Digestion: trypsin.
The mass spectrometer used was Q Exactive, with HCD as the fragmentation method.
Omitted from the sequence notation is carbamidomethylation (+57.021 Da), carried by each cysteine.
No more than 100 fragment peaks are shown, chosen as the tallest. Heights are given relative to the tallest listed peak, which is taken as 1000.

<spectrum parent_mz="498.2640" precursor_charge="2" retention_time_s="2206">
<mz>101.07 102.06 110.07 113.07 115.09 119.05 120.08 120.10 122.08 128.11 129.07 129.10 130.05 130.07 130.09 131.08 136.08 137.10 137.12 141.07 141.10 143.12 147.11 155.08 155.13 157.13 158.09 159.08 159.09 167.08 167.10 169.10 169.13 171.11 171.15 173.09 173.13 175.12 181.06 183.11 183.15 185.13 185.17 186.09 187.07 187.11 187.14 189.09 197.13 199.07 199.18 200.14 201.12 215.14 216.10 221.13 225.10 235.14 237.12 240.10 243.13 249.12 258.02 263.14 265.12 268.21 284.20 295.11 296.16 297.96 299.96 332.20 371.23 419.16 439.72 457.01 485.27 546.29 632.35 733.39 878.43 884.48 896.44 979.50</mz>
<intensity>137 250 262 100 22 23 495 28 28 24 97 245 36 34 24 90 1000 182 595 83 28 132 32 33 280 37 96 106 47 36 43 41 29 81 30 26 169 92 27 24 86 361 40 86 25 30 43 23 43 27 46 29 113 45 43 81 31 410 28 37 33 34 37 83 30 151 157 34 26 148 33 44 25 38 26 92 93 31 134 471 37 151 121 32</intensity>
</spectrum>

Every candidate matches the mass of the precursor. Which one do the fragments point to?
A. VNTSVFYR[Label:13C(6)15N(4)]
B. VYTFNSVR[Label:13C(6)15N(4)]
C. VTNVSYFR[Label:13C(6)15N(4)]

B

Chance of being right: 99%
Assignments: immonium F 120.08 | immonium Y 136.08 | y1+ 185.13 | a2+ 235.14 | b2+ 263.14 | y2+ 284.20 | y3+ 371.23 | y7-H2O++ 439.72 | y4+ 485.27 | y5+ 632.35 | y6+ 733.39 | y7-H2O+ 878.43 | y7+ 896.44